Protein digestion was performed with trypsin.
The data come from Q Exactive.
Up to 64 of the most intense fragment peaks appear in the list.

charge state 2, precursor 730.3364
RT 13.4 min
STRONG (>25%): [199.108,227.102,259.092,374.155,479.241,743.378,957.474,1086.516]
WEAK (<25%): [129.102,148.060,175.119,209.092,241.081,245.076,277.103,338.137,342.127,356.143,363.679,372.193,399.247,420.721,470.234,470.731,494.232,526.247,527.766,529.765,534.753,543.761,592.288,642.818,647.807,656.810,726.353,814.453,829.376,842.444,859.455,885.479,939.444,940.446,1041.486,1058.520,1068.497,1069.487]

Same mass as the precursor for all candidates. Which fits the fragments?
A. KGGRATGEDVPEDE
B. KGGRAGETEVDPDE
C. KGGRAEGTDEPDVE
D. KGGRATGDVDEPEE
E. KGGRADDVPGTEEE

The answer is D.

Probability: 0.99
Peaks accounted for: y3 = 374.155, b11 = 1086.516, int(EP) = 227.102, b10 = 957.474, b8 = 743.378, y2-H2O = 259.092, int(EP-CO) = 199.108, b10²⁺ = 479.241, a11 = 1058.520, y3-H2O = 356.143, b11²⁺ = 543.761, y2 = 277.103, b9 = 842.444, b11-NH3 = 1069.487, b10-NH3²⁺ = 470.731, b12²⁺ = 592.288, b8²⁺ = 372.193, b8-NH3 = 726.353, b11-H2O = 1068.497, b13²⁺ = 656.810, b8-NH3²⁺ = 363.679, int(DEP) = 342.127, int(EP-H2O) = 209.092, b11-H2O²⁺ = 534.753, b4 = 399.247, b10-NH3 = 940.446, a9 = 814.453, int(DE) = 245.076, y1 = 148.060, b13-H2O²⁺ = 647.807, b10-H2O²⁺ = 470.234